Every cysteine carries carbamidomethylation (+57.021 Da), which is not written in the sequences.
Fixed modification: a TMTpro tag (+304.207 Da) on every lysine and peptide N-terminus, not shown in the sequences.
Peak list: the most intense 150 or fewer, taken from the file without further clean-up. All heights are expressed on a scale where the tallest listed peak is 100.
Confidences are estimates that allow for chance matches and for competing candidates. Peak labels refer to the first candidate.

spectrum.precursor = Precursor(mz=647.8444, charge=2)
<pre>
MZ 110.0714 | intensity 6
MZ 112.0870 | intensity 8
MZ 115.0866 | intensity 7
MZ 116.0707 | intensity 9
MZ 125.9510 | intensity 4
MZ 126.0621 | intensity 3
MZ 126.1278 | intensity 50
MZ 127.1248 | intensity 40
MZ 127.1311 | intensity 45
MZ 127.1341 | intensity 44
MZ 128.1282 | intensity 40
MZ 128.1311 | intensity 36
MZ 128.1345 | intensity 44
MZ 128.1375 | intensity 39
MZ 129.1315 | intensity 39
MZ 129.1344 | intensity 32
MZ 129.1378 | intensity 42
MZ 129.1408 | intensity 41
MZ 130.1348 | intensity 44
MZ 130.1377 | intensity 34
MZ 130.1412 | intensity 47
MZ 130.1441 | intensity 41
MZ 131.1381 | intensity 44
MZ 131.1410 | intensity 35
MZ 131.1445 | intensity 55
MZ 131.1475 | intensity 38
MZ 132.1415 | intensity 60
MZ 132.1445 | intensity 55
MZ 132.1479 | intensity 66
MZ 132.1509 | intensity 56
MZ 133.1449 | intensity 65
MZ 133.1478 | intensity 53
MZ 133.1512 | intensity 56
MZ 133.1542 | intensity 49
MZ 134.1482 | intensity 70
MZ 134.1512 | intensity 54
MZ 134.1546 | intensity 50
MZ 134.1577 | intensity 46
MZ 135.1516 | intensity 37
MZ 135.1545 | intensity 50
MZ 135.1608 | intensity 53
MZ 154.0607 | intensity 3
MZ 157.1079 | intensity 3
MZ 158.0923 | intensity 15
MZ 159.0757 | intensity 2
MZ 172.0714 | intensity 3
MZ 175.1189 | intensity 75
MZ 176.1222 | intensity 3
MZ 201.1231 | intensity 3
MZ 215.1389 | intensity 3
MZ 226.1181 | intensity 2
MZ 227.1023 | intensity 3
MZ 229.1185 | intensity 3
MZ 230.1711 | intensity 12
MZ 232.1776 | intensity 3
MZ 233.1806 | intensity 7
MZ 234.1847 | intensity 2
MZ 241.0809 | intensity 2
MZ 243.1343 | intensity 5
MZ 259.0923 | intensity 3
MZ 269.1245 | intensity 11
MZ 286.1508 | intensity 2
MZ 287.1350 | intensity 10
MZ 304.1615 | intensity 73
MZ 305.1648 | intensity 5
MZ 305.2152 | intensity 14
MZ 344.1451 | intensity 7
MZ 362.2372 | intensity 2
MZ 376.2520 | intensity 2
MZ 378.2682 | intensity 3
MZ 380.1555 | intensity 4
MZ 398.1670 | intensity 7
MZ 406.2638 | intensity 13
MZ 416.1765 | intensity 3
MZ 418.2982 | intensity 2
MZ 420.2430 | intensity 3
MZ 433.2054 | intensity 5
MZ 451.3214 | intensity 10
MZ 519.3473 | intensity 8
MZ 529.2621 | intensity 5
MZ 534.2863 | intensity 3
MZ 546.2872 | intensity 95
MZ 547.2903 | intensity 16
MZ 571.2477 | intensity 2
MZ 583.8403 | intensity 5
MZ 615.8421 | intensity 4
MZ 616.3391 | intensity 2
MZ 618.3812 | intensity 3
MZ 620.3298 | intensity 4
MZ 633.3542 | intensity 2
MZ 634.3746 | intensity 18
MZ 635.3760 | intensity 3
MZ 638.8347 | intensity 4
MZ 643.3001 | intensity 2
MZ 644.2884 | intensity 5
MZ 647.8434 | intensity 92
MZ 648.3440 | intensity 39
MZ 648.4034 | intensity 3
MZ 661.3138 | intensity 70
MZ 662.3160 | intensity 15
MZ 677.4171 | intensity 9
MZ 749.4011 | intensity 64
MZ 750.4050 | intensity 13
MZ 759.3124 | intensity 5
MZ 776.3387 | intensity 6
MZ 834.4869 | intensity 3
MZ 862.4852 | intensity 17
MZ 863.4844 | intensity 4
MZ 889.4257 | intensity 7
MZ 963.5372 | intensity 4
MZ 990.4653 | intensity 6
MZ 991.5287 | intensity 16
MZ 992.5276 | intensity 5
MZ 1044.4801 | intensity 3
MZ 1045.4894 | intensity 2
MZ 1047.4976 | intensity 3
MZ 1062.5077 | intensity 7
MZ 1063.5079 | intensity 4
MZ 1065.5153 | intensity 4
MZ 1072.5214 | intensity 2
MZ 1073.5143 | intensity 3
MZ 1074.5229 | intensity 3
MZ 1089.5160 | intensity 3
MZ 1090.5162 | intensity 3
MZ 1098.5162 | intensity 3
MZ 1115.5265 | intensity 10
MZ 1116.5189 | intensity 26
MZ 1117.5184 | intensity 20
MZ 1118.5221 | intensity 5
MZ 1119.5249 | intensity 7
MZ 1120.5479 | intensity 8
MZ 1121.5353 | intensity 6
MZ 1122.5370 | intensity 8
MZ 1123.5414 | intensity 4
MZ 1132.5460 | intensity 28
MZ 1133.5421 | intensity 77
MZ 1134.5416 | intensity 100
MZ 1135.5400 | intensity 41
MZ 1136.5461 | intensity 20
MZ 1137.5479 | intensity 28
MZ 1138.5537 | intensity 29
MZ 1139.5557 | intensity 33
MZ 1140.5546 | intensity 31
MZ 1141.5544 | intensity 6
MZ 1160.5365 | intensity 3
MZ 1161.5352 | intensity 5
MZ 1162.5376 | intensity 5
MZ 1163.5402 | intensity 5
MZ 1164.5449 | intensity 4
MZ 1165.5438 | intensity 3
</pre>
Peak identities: y1 +R 175.1189 | y2 +E 304.1615 | y3 +E 433.2054 | y4 +L 546.2872 | y5 +D 661.3138 | y6 +D 776.3387 | y7 +I 889.4257 | b1 +T 406.2638 | b2 +I 519.3473 | b3 +D 634.3746 | b4 +D 749.4011 | b5 +L 862.4852 | b6 +E 991.5287 | y1-H2O 157.1079 | y1-NH3 158.0923 | y2-H2O 286.1508 | y2-NH3 287.1350 | y3-NH3 416.1765 | y4-NH3 529.2621 | y5-H2O 643.3001 | y5-NH3 644.2884 | y6-NH3 759.3124 | a1 378.2682 | a5 834.4869 | a6 963.5372 | precursor-H2O²⁺ 638.8347 | precursor²⁺ 647.8434 | ID-CO internal 201.1231 | LE-CO internal 215.1389 | ID internal 229.1185 | EE-H2O internal 241.0809 | LE internal 243.1343 | EE internal 259.0923 | IDD internal 344.1451 | imm R-NH3 112.0870 | intact tag 305.2152 | reporter 126.1278 | reporter 127.1248 | reporter 127.1311 | reporter 127.1341 | reporter 128.1282 | reporter 128.1311 | reporter 128.1345 | reporter 128.1375 | reporter 129.1315 | reporter 129.1344 | reporter 129.1378 | reporter 129.1408 | reporter 130.1348 | reporter 130.1377 | reporter 130.1412 | reporter 130.1441 | reporter 131.1381 | reporter 131.1410 | reporter 131.1445 | reporter 131.1475 | reporter 132.1415 | reporter 132.1445 | reporter 132.1479 | reporter 132.1509 | reporter 133.1449 | reporter 133.1478 | reporter 133.1512 | reporter 133.1542 | reporter 134.1482 | reporter 134.1512 | reporter 134.1546 | reporter 134.1577 | reporter 135.1516 | reporter 135.1545 | reporter 135.1608 | y1 isotope 176.1222 | y2 isotope 305.1648 | y4 isotope 547.2903 | b3 isotope 635.3760 | precursor²⁺ isotope 648.3440 | y5 isotope 662.3160 | b4 isotope 750.4050 | b5 isotope 863.4844 | b6 isotope 992.5276
Candidates, best first: {"TIDDLEER": 0.90, "TLDDLEER": 0.05}
The I/L forms fit the peaks equally well.
Explained intensity: 78%
Measured neutral mass: 1293.674 Da

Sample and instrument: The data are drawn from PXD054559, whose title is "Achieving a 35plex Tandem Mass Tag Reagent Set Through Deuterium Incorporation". The sample originates from Homo sapiens. Experimental condition: material: cells. The enzyme used for digestion was trypsin. Fragmentation | HCD.